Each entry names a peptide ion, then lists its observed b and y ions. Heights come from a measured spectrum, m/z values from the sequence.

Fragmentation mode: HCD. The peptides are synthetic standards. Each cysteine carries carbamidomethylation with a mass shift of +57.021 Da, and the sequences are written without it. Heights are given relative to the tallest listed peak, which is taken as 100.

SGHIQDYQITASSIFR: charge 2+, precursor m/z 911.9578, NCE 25
175.119: 9 <y1>
282.120: 100 <b3>
322.187: 9 <y2>
395.204: 74 <b4>
435.271: 3 <y3>
522.303: 8 <y4>
523.262: 33 <b5>
609.336: 16 <y5>
638.289: 35 <b6>
680.373: 19 <y6>
771.402: 3 <y13++>
781.420: 48 <y7>
801.353: 25 <b7>
839.931: 90 <y14++>
868.442: 6 <y15++>
894.504: 26 <y8>
929.411: 25 <b8>
1022.563: 30 <y9>
1042.495: 23 <b9>
1143.543: 7 <b10>
1185.626: 35 <y10>
1214.580: 7 <b11>
1300.653: 45 <y11>
1388.644: 1 <b13>
1428.712: 82 <y12>
1501.728: 2 <b14>
1541.796: 31 <y13>
1648.797: 3 <b15>

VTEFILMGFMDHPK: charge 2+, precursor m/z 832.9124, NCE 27
201.123: 15 <b2>
244.166: 14 <y2>
330.166: 18 <b3>
381.224: 19 <y3>
477.234: 33 <b4>
496.251: 7 <y4>
538.257: 6 <y9++>
590.318: 28 <b5>
594.799: 5 <y10++>
627.292: 10 <y5>
703.403: 12 <b6>
732.854: 7 <y12++>
774.360: 15 <y6>
783.378: 10 <y13++>
831.382: 80 <y7>
962.422: 71 <y8>
1075.506: 100 <y9>
1188.590: 34 <y10>
1335.659: 16 <y11>
1421.659: 5 <b12>
1464.701: 7 <y12>

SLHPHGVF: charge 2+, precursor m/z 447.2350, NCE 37
166.086: 77 <y1>
201.123: 20 <b2>
265.155: 7 <y2>
278.648: 4 <y5++>
286.651: 67 <b5++>
315.161: 47 <b6++>
338.182: 100 <b3>
347.177: 3 <y6++>
435.235: 3 <b4>
459.235: 29 <y4>
556.288: 10 <y5>
572.294: 8 <b5>
629.315: 50 <b6>
728.384: 3 <b7>

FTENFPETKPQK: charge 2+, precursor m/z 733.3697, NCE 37
147.113: 7 <y1>
249.123: 22 <b2>
275.171: 8 <y2>
372.224: 100 <y3>
378.166: 5 <b3>
414.235: 9 <y7++>
487.769: 1 <y8++>
492.209: 13 <b4>
500.319: 14 <y4>
601.367: 15 <y5>
639.277: 7 <b5>
730.409: 6 <y6>
827.462: 69 <y7>
974.531: 11 <y8>
1088.573: 4 <y9>
1217.616: 3 <y10>

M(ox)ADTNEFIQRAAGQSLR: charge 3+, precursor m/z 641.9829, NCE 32
175.119: 13 <y1>
219.080: 15 <b2>
288.203: 1 <y2>
334.107: 7 <b3>
375.235: 2 <y3>
429.749: 5 <y8++>
435.154: 2 <b4>
493.778: 10 <y9++>
503.294: 1 <y4>
550.320: 17 <y10++>
560.315: 6 <y5>
623.854: 28 <y11++>
631.352: 4 <y6>
647.298: 3 <b11++>
678.240: 1 <b6>
688.376: 22 <y12++>
702.389: 4 <y7>
745.397: 33 <y13++>
795.921: 57 <y14++>
853.434: 100 <y15++>
875.415: 1 <b16++>
888.953: 26 <y16++>

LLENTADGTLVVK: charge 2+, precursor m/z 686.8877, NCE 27
147.113: 19 <y1>
227.175: 100 <b2>
246.181: 29 <y2>
345.250: 13 <y3>
356.218: 23 <b3>
452.261: 3 <y9++>
458.334: 8 <y4>
470.261: 8 <b4>
509.282: 3 <y10++>
559.381: 4 <y5>
571.309: 10 <b5>
573.804: 10 <y11++>
616.403: 38 <y6>
630.346: 10 <y12++>
642.346: 3 <b6>
731.430: 52 <y7>
757.373: 3 <b7>
802.467: 65 <y8>
814.394: 1 <b8>
903.515: 39 <y9>
915.442: 1 <b9>
1017.557: 65 <y10>
1028.526: 2 <b10>
1127.594: 2 <b11>
1146.600: 83 <y11>
1226.663: 1 <b12>
1259.684: 6 <y12>

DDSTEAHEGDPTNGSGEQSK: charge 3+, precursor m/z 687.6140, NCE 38
147.113: 18 <y1>
231.061: 88 <b2>
234.145: 39 <y2>
318.093: 14 <b3>
318.153: 4 <y6++>
362.203: 32 <y3>
491.246: 10 <y4>
529.189: 4 <b10++>
548.183: 5 <b5>
548.267: 45 <y5>
635.299: 36 <y6>
692.321: 100 <y7>
756.279: 18 <b7>
757.287: 5 <b15++>
806.364: 20 <y8>
872.374: 4 <y17++>
885.322: 15 <b8>
907.412: 6 <y9>
942.344: 16 <b9>
1004.464: 5 <y10>
1057.370: 62 <b10>

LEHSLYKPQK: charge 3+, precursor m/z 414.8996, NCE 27
147.113: 11 <y1>
186.616: 7 <y3++>
190.600: 1 <b3++>
234.116: 1 <b4++>
243.134: 16 <b2>
250.663: 2 <y4++>
275.171: 5 <y2>
290.658: 1 <b5++>
332.195: 3 <y5++>
372.224: 73 <y3>
380.193: 10 <b3>
388.737: 2 <y6++>
432.253: 10 <y7++>
436.237: 2 <b7++>
467.225: 11 <b4>
484.764: 1 <b8++>
500.319: 14 <y4>
500.782: 100 <y8++>
548.793: 4 <b9++>
565.304: 48 <y9++>
580.309: 11 <b5>
663.382: 16 <y5>
743.372: 10 <b6>
776.466: 10 <y6>
863.499: 25 <y7>
871.467: 1 <b7>

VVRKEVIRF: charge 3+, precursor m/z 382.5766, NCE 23
166.086: 5 <y1>
199.144: 3 <b2>
242.174: 2 <b4++>
267.674: 2 <y4++>
306.695: 16 <b5++>
322.187: 5 <y2>
355.245: 2 <b3>
356.229: 8 <b6++>
396.242: 1 <y6++>
435.271: 16 <y3>
474.293: 42 <y7++>
483.340: 8 <b4>
523.827: 100 <y8++>
534.340: 15 <y4>
612.383: 4 <b5>
663.382: 4 <y5>
711.451: 1 <b6>
791.477: 1 <y6>

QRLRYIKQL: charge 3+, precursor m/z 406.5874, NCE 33
132.102: 20 <y1>
260.160: 2 <y2>
277.680: 15 <b4++>
285.167: 3 <b2>
359.211: 16 <b5++>
388.255: 1 <y3>
398.251: 2 <b3>
415.753: 30 <b6++>
479.801: 100 <b7++>
543.830: 18 <b8++>
554.352: 1 <b4>
717.415: 1 <b5>
820.504: 1 <y6>
830.500: 3 <b6>
958.594: 1 <b7>